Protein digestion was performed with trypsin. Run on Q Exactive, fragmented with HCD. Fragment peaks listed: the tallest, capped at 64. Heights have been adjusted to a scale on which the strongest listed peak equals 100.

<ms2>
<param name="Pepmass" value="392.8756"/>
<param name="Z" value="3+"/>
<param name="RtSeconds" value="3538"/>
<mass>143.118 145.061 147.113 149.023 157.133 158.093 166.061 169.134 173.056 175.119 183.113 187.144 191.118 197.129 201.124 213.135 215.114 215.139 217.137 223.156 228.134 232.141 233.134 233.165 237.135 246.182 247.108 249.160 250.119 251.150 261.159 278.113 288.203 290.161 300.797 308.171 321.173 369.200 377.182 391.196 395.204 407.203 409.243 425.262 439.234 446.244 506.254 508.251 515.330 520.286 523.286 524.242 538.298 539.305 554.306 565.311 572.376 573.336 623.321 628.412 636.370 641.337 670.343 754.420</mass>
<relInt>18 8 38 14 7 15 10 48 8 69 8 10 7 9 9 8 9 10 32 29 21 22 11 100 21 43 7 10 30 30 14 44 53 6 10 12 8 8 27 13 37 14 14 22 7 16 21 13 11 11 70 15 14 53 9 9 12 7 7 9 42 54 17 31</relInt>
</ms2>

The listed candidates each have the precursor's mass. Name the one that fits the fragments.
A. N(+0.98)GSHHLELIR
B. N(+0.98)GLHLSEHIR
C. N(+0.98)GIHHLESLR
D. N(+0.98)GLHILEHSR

The answer is B, N(+0.98)GLHLSEHIR.

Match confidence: very high, 98%
Explained peaks:
y1: 175.12
y2: 288.20
y3: 425.26
y3 2+: 213.14
y4: 554.31
y5: 641.34
y5 2+: 321.17
y6: 754.42
y7 2+: 446.24
b2: 173.06
b6: 623.32
y1-NH3: 158.09
y6-NH3 2+: 369.20
a2: 145.06
internal-GLH: 308.17